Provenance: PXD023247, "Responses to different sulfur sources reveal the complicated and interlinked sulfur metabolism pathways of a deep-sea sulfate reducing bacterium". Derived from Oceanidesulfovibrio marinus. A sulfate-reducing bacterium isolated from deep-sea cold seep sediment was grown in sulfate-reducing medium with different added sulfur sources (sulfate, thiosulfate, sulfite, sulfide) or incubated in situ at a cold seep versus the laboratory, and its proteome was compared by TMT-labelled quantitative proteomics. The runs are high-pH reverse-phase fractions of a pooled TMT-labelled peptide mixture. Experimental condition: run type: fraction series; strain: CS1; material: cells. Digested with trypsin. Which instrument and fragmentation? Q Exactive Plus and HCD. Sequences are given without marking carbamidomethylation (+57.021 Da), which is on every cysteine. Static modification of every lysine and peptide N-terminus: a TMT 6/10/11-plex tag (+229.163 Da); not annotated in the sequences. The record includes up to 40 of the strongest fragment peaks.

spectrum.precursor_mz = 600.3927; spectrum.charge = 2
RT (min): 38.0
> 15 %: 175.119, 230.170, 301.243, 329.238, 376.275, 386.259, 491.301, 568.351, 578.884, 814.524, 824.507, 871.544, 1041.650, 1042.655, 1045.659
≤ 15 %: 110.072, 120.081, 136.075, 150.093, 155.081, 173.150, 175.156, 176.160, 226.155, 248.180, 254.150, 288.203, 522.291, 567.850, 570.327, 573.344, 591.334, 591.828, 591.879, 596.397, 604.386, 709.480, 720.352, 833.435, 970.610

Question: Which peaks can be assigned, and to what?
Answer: 376.28 [y1 +K] | 491.30 [y2 +D] | 604.39 [y3 +L] | 814.52 [y5 +PL] | 871.54 [y6 +G] | 329.24 [b1 +V] | 386.26 [b2 +G] | 596.40 [b4 +PL] | 709.48 [b5 +L] | 824.51 [b6 +D] | 301.24 [a1] | 591.88 [parent-NH3++] | 155.08 [int GP] | 230.17 [intact tag]

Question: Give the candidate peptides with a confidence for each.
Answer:
* VGPLLDK	98%

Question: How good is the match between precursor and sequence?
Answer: From the calculated m/z, 600.3918, an error of +1.5 ppm follows.

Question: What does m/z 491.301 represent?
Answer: mz=491.301; ion=y2; description=the last 2 residues (DK), charge 1+